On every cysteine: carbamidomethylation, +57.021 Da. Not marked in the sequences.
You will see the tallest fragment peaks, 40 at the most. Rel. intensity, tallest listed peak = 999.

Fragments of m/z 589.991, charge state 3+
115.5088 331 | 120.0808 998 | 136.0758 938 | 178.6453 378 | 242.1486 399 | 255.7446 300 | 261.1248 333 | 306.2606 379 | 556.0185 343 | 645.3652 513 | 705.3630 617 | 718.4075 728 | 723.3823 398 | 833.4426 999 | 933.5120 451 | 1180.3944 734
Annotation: 136.0758: imm Y | 261.1248: b2 | 705.3630: b6-H2O | 718.4075: y6 | 723.3823: b6 | 833.4426: y7
Potential peptides:
  PYVISYLVDLDMVLK (75%)
  anything else (25%)

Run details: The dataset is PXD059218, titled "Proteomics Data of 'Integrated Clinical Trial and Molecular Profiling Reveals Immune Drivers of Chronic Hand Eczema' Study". Species: Homo sapiens. Protease for the digest: trypsin. For these measurements the instrument was Orbitrap Exploris 480 and fragmentation was done by HCD.